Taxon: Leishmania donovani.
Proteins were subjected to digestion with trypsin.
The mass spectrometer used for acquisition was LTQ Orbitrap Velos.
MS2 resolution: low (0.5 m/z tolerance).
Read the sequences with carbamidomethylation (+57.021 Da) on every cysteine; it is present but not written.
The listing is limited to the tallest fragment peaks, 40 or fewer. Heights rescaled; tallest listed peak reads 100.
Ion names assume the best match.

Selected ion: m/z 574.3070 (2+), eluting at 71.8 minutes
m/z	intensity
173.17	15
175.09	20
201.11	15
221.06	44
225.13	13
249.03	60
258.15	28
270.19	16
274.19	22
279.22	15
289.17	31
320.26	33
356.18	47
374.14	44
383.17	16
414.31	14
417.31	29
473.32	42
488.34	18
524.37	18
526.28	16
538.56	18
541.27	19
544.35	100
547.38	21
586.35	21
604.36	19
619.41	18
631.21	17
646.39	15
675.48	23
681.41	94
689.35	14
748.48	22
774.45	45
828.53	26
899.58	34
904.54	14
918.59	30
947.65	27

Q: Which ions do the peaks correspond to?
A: y(1) +R = 175.09 | y(3) +AQ = 374.14 | y(4) +V = 473.32 | y(5) +A = 544.35 | y(6) +H = 681.41 | y(7) +F = 828.53 | y(8) +A = 899.58 | b(2) +TF = 249.03 | b(3) +A = 320.26 | b(5) +FH = 604.36 | b(6) +A = 675.48 | b(7) +V = 774.45 | y(3)-18 = 356.18 | b(5)-18 = 586.35 | a(2) = 221.06

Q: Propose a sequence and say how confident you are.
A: TFAFHAVAQR
Match probability: 0.99

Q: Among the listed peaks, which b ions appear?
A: b2, b3, b5, b6 and b7.